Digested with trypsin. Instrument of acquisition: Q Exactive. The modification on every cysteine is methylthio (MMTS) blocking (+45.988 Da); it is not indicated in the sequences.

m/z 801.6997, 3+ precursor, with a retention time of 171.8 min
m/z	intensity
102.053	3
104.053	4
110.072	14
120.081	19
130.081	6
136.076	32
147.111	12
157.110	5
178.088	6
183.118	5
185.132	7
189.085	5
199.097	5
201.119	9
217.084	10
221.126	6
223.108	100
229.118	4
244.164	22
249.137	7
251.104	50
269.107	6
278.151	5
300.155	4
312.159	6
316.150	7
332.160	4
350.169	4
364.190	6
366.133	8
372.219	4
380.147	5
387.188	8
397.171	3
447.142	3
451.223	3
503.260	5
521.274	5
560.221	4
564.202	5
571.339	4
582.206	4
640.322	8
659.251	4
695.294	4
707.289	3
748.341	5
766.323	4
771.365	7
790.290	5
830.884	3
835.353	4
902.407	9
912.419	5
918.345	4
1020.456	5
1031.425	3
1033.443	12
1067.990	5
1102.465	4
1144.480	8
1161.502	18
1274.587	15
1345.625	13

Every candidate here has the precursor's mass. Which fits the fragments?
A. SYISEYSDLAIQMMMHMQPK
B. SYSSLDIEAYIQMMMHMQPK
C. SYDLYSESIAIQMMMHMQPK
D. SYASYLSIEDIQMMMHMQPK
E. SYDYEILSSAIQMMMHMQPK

Choice A (SYISEYSDLAIQMMMHMQPK).

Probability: 0.99
Peaks accounted for: 223.11 is a2, 251.10 is b2, 136.08 is immonium Y, 244.16 is y2, 1161.50 is y9, 1274.59 is y10, 110.07 is immonium H, 1345.63 is y11, 1033.44 is y8, 147.11 is y1, 902.41 is y7, 640.32 is y5, 387.19 is internal SDLA, 1144.48 is y9-17, 316.15 is internal SDL, 771.37 is y6, 364.19 is b3, 269.11 is internal MH, 380.15 is internal SEY, 1020.46 is y17(2+), 1067.99 is y18-18(2+), 503.26 is y4, 912.42 is y15(2+), 104.05 is immonium M, 300.16 is internal DLA, 372.22 is y3, 229.12 is internal DL, 830.88 is y14(2+), 451.22 is b4